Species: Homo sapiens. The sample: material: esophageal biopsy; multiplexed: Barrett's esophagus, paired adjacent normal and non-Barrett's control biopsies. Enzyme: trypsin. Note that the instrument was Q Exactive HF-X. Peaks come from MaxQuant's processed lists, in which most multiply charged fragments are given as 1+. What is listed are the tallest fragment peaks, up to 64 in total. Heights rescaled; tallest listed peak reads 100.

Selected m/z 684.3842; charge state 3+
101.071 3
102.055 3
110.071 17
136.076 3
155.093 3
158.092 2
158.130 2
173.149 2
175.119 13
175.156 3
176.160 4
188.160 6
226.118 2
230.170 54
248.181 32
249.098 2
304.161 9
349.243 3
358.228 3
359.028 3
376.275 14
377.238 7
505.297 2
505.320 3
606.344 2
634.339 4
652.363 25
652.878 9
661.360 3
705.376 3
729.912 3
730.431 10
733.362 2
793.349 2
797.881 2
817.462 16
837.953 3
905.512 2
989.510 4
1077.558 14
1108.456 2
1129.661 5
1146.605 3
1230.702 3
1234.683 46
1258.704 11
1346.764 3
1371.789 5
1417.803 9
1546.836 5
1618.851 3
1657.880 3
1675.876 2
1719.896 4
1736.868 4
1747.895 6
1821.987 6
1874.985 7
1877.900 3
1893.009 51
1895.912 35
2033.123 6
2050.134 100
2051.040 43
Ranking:
1) [TMT6plex]-FQEAK[TMT6plex]GDSPQEK[TMT6plex] | very high, 99%
Elemental formula: C82[13C]12H150N19[15N]3O28 | Error: +0.2 ppm | Explained intensity: 30% | Bonds covered: 9 of 11 | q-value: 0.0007 | Taxon: Homo sapiens | Measured neutral mass: 2050.131 Da
Peak labels: 101.07 (imm. Q); 102.06 (imm. E); 230.17 (whole tag); 349.24 (a(1)); 376.28 (y(1)); 377.24 (b(1)); 505.30 (b(2)); 505.32 (y(2)); 606.34 (a(3)); 634.34 (b(3)); 661.36 (b(8)^2); 705.38 (b(4)); 730.43 (y(4)); 817.46 (y(5)); 837.95 (y(11)^2); 989.51 (y(7)); 1234.68 (b(7)); 1346.76 (y(8)); 1417.80 (y(9)); 1546.84 (b(10)); 1675.88 (b(11))